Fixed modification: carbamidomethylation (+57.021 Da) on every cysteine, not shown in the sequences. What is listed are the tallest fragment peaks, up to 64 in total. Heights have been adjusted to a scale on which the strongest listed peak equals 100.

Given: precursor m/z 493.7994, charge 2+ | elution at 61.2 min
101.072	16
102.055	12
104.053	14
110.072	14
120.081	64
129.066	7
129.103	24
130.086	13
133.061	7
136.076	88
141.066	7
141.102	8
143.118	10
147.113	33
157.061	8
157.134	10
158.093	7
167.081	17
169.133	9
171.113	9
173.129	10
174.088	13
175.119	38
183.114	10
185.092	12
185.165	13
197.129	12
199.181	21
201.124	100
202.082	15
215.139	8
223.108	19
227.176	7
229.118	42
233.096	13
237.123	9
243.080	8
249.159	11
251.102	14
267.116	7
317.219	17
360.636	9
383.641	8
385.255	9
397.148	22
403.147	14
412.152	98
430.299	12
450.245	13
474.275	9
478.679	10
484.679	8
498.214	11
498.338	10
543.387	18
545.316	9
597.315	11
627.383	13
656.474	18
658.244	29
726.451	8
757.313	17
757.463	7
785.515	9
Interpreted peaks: 147.11 y1 +K, 317.22 y3 +GL, 430.30 y4 +L, 543.39 y5 +L, 656.47 y6 +I, 785.52 y7 +E, 202.08 b2 +NS, 129.10 y1-H2O, 130.09 y1-NH3, 174.09 a2, 102.06 imm(E)
Rank 1: NSEILLGLK (confidence 90%)
PTMs: none
Molecular formula: C44H79N11O14
Precursor error: +3.5 ppm
Matched intensity: 16%
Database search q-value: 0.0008
Stretches of unproven order: N1-S2, G7-L8

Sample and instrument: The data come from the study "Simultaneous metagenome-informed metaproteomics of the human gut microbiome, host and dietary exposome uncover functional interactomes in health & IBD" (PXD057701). Species listed for the study: Homo sapiens and Mus musculus. Protease for the digest: trypsin. Fragmentation method: HCD.